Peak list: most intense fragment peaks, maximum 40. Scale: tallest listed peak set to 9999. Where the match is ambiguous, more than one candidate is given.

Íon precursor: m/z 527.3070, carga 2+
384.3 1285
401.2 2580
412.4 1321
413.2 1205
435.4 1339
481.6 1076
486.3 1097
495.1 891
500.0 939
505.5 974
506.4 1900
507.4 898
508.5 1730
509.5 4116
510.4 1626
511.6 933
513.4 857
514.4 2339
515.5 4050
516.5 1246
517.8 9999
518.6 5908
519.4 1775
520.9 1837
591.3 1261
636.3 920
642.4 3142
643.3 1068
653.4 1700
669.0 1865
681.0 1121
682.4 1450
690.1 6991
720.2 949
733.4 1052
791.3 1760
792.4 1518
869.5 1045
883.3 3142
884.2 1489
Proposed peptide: LANIQIPER
Conf.: 98%
Molecular formula: C46H80N14O14 | Calculated mass: 1052.5978 Da | Matched intensity: 22% | Bonds covered: 4 of 8 | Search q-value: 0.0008 | Observed mass: 1052.599 Da | Order not shown by the fragments: L1-A2, N3-I4, P7-R9
Fragment annotation:
ion	m/z
y3	401.2
y4	514.4
y5	642.4
y7	869.5
y7 2+	435.4
b4	412.4
b6	653.4
b6-NH3	636.3
b7-NH3	733.4
y3-NH3 or a4	384.3
y5 iso1	643.3

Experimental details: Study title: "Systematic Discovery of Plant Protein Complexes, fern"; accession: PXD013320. This sample is of Ceratopteris richardii origin. Sample conditions: run type: fraction series; material: frond extract; extract: native extract, size exclusion chromatography. The sample was digested using trypsin. The data come from Orbitrap Fusion. Fragment m/z values are accurate only to about 0.5.